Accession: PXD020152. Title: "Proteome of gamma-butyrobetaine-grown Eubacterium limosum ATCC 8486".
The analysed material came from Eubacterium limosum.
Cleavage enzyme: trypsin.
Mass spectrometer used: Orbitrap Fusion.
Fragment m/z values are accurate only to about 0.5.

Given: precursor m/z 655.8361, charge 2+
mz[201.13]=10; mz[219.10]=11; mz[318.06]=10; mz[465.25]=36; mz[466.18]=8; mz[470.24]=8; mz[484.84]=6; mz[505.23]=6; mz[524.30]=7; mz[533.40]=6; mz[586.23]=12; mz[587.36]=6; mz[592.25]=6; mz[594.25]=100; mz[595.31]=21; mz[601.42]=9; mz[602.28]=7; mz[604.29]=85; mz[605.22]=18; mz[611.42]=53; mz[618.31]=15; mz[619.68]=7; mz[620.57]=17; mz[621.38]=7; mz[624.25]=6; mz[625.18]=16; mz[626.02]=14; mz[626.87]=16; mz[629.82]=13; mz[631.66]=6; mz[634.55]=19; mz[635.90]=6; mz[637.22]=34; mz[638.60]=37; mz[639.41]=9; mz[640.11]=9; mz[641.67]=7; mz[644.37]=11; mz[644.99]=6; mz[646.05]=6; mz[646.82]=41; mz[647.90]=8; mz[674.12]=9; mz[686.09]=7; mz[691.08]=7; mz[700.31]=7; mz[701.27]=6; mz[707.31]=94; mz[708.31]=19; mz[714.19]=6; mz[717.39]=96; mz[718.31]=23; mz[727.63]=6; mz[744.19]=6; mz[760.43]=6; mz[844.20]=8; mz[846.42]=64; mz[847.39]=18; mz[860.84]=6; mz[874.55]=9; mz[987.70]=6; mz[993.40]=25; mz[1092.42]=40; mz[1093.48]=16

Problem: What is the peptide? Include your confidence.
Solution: FNQTLLEFVEA
Conf.: 0.99

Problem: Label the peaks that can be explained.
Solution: 201.13 -> y2-H2O, 219.10 -> y2, 318.06 -> y3, 465.25 -> y4, 466.18 -> y4 13C, 586.23 -> b5-H2O, 594.25 -> y5, 595.31 -> y5 13C, 604.29 -> b5, 605.22 -> b5 13C, 646.82 -> precursor-H2O++, 700.31 -> b6-NH3, 707.31 -> y6, 708.31 -> y6 13C, 717.39 -> b6, 718.31 -> b6 13C, 846.42 -> b7, 847.39 -> b7 13C, 993.40 -> b8, 1092.42 -> b9, 1093.48 -> b9 13C

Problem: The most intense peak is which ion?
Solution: You are looking at y5 at m/z 594.25, which corresponds to the last 5 residues (EFVEA), charge 1+.